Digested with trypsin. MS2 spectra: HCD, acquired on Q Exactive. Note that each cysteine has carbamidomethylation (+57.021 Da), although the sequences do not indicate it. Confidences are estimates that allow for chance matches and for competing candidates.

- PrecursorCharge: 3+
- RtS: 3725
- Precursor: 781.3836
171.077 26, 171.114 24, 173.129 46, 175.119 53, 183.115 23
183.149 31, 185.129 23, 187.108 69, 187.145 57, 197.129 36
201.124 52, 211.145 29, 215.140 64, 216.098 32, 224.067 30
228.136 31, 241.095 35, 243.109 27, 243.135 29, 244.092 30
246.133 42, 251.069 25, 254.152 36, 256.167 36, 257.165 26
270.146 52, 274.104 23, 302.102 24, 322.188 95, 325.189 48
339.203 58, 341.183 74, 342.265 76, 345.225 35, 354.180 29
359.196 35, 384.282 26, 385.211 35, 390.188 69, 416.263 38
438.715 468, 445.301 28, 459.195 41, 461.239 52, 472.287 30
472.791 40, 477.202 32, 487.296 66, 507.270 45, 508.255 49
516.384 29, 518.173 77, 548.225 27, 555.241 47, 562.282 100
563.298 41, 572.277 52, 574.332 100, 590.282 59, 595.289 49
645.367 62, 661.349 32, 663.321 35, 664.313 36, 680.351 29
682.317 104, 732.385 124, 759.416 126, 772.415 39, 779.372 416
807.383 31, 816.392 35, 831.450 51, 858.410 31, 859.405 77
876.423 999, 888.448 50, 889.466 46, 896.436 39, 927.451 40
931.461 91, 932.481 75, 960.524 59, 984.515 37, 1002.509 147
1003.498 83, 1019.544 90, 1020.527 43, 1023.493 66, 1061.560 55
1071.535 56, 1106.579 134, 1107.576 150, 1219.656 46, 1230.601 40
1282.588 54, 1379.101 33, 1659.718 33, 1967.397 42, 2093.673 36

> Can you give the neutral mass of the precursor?
2341.129 Da; that is (m/z − 1.00728) times 3.

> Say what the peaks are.
ion	m/z
y1	175.12
y2	322.19
y4	508.26
y5	595.29
y6	682.32
y7	779.37
y7++	390.19
y8	876.42
y8++	438.72
y9	1023.49
b2	187.11
b4	359.20
b10	1061.56
y6-H2O	664.31
y8-H2O	858.41
y8-NH3	859.41
b3-H2O	270.15
b4-H2O	341.18
int IG	171.11
int AI	185.13
int TL-CO	187.15
int TL-H2O	197.13
int TL	215.14
int SGE	274.10
int IDM[Oxidation]T	477.20
int PPSSGE	555.24

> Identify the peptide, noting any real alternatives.
VSTAIDM[Oxidation]TLIGNSFPPSSGEFR
Certainty: 99%

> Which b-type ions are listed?
b2, b4 and b10.

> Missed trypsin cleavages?
Zero missed sites.